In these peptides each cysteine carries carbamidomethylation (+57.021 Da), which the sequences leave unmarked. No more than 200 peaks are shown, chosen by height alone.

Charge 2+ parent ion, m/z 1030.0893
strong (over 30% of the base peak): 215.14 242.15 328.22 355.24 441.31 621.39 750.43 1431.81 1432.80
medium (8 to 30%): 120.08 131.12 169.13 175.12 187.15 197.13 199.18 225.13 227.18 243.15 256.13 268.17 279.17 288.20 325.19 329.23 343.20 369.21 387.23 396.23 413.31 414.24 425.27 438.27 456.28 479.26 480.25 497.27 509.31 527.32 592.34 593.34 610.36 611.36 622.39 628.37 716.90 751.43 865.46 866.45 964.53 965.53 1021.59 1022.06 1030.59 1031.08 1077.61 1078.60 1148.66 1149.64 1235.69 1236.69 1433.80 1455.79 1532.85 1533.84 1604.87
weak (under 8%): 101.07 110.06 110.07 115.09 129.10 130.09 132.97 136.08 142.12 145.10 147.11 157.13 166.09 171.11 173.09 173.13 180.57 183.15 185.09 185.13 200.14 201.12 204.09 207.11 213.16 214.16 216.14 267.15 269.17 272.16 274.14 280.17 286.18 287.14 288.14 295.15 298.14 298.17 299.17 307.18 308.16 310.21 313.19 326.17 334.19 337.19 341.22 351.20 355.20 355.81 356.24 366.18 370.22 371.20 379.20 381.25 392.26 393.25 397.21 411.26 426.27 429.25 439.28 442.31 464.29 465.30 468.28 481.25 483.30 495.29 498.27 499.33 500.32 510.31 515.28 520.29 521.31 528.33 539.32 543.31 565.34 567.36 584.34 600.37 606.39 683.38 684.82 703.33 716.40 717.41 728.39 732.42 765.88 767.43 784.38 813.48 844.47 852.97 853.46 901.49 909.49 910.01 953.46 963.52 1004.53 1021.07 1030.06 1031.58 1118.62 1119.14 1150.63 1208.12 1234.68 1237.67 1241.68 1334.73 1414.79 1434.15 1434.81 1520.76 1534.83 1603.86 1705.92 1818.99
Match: IQLTATPVSALVDEPVHIR - firm, 99%
Modifications: none; Molecular formula: C92H155N25O28; Mass error: +8.1 ppm; Protein: Bile acid-CoA:amino acid N-acyltransferase (BAAT, Q14032); Location: 2-20; Protein's organism: Homo sapiens; Measured neutral mass: 2058.164 Da; Residues whose order the peaks leave open: I1-Q2, P7-V8, P15-V16
Annotated peaks: 101.07 is Q immonium | 110.07 is H immonium | 145.10 is int. TA-CO | 157.13 is int. AL-CO | 169.13 is int. PV-CO | 173.09 is int. TA | 175.12 is y_1 | 185.13 is int. AL | 187.15 is int. LT-CO | 197.13 is int. PV | 213.16 is int. LV | 214.16 is a_2 | 215.14 is int. LT | 216.14 is int. LT 13C | 225.13 is b_2-NH3 | 242.15 is b_2 | 243.15 is b_2 13C | 256.13 is int. TAT-H2O | 268.17 is int. LTA-H2O | 272.16 is int. SAL | 274.14 is int. TAT | 286.18 is int. LTA | 288.20 is y_2 | 308.16 is int. EPV-H2O | 325.19 is int. QLT-H2O | 326.17 is int. EPV | 334.19 is int. PVH | 343.20 is int. QLT | 355.20 is int. PVSA | 355.24 is b_3 | 356.24 is b_3 13C | 369.21 is int. ATPV | 370.22 is int. ATPV 13C | 371.20 is int. TATP | 387.23 is int. LTAT | 414.24 is int. QLTA | 425.27 is y_3 | 426.27 is y_3 13C | 438.27 is b_4-H2O | 439.28 is b_4-H2O 13C | 456.28 is b_4 | 468.28 is int. PVSAL | 499.33 is a_5 | 509.31 is b_5-H2O | 510.31 is b_5-H2O 13C | 527.32 is b_5 | 528.33 is b_5 13C | 567.36 is int. PVSALV | 600.37 is a_6 | 610.36 is b_6-H2O | 621.39 is y_5 | 622.39 is y_5 13C | 628.37 is b_6 | 716.40 is y_13 2+ | 716.90 is y_13 2+ 13C | 717.41 is y_13 2+ 13C2 | 732.42 is y_6-H2O | 750.43 is y_6 | 751.43 is y_6 13C | 844.47 is y_16-NH3 2+ | 852.97 is y_16 2+ | 853.46 is y_16 2+ 13C | 865.46 is y_7 | 866.45 is y_7 13C | 964.53 is y_8 | 965.53 is y_8 13C | 1021.07 is parent-H2O 2+ | 1077.61 is y_9 | 1148.66 is y_10 | 1235.69 is y_11 | 1236.69 is y_11 13C | 1414.79 is y_13-NH3 | 1431.81 is y_13 | 1432.80 is y_13 13C | 1433.80 is y_13 13C2 | 1434.81 is y_13 13C3 | 1532.85 is y_14 | 1533.84 is y_14 13C

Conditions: Sample organism: Homo sapiens. Experimental condition: method: Q Exactive, LC-MS/MS. The protease here was trypsin. Fragmentation: HCD.